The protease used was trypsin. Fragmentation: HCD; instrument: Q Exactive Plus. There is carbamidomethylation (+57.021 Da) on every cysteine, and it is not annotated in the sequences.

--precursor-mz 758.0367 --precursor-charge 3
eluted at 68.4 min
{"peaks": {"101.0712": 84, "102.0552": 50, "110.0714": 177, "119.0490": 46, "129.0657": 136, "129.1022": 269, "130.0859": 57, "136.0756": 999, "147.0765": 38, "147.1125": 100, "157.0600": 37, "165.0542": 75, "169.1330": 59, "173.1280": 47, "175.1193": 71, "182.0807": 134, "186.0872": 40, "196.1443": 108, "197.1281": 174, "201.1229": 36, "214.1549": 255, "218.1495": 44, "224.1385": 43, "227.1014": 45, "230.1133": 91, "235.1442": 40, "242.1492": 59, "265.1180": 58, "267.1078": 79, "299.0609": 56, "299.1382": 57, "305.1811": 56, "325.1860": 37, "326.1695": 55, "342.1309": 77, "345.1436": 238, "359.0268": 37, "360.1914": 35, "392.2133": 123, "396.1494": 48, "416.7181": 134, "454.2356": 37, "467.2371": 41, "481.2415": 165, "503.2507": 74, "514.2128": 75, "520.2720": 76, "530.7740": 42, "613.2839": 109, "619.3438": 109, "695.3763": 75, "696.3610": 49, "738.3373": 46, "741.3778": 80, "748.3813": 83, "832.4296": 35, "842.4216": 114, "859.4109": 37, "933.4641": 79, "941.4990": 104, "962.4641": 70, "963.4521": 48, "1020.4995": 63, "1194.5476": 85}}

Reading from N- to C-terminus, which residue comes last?
Lysine (K)

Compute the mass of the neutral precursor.
Computed: 2271.088 Da. Method: (m/z − 1.00728) × 3.

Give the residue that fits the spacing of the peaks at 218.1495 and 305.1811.
Observed 87.0316, residue mass 87.0320, matched to serine (S).

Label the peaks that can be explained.
147.1125 y1+ | 218.1495 y2+ | 305.1811 y3+ | 392.2133 y4+ | 520.2720 y5+ | 619.3438 y6+ | 748.3813 y7+ | 933.4641 y9+ | 467.2371 y9++ | 1020.4995 y10+ | 1194.5476 y12+ | 242.1492 b2+ | 129.1022 y1-H2O+ | 130.0859 y1-NH3+ | 201.1229 y2-NH3+ | 859.4109 y8-NH3+ | 224.1385 b2-H2O+ | 325.1860 b3-H2O+ | 326.1695 b3-NH3+ | 695.3763 b6-H2O+ | 696.3610 b6-NH3+ | 832.4296 b7-H2O+ | 416.7181 b7-H2O++ | 962.4641 b8-NH3+ | 481.2415 b8-H2O++ | 530.7740 b9-H2O++ | 101.0712 a1+ | 214.1549 a2+ | 396.1494 internal EHE | 102.0552 imm(E) | 110.0714 imm(H)

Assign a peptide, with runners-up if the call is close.
QITQIEHEVSSSGQEVQSSAK (99%)